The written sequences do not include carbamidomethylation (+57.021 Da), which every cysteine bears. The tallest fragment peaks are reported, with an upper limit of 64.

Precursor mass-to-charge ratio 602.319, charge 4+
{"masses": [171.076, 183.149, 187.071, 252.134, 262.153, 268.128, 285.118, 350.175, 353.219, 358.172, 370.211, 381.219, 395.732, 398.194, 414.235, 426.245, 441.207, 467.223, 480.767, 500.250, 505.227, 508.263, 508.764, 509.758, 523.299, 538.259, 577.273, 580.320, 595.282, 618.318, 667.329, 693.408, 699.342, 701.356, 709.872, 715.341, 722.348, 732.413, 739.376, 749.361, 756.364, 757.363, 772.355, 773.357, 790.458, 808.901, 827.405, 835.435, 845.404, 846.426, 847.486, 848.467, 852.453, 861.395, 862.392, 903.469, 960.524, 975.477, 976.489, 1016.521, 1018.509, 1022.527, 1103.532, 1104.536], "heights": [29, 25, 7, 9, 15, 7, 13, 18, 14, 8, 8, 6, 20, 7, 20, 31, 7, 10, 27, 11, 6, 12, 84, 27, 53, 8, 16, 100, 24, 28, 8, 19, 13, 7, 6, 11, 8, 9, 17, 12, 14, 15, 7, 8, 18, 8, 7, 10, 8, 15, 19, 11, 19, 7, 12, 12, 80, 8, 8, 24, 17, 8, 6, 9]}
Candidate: GPPGSAGAPGKDGLNGLP[+15.9949]GPIGPPGPR (40%)
Assigned peaks: 426.245: y4; 523.299: y5; 262.153: y5^2; 580.320: y6; 693.408: y7; 790.458: y8; 395.732: y8^2; 847.486: y9; 960.524: y10; 480.767: y10^2; 252.134: b3; 467.223: b6; 595.282: b8; 749.361: b10; 667.329: b16^2; 808.901: b19^2; 577.273: b8-18; 171.076: internal-P[+15.9949]G; 268.128: internal-P[+15.9949]GP; 358.172: internal-GKDG; 414.235: internal-KDGL; 441.207: internal-PGSAGA

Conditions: Source species: Homo sapiens. Experimental condition: material: dermis (de-epithelialized skin); extract: 4 M guanidine hydrochloride (integral ECM fraction). Digestion: trypsin. Spectrometer: Q Exactive.